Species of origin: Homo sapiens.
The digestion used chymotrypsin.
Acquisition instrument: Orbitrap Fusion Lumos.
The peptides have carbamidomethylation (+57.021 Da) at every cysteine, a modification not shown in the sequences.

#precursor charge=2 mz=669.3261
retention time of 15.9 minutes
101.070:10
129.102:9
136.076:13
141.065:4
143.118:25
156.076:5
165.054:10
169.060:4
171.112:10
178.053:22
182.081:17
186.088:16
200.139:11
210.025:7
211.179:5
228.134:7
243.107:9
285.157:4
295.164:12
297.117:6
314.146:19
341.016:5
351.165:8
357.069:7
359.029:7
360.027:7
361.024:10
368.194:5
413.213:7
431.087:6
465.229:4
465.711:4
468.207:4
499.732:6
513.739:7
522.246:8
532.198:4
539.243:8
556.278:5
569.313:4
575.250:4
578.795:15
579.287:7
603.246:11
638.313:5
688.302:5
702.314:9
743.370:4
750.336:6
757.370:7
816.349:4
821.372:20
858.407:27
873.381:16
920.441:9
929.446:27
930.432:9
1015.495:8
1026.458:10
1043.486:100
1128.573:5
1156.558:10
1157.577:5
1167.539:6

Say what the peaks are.
immonium Q: 101.070
immonium Y: 136.076
a2: 143.118
b2: 171.112
y1: 182.081
int(AN): 186.088
int(IN-CO): 200.139
int(IN): 228.134
int(NQ): 243.107
b3: 285.157
y2: 295.164
b4: 413.213
b9++: 465.229
b10-NH3++: 513.739
b10++: 522.246
b5: 569.313
b11++: 578.795
b7: 743.370
b8: 858.407
b9: 929.446
a10: 1015.495
b10-NH3: 1026.458
b10: 1043.486
a11: 1128.573
b11: 1156.558
y10: 1167.539

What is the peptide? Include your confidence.
GINQRSSDANLY, secure

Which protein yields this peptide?
Cathelicidin antimicrobial peptide (CAMP, P49913), residues 45 to 56.

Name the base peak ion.
m/z 1043.486 is assigned as b10, that is, the first 10 residues (GINQRSSDAN), charge 1+.

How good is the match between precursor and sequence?
With a calculated m/z of 669.3258, the error comes to +0.4 ppm.

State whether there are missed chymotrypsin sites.
1: after L11.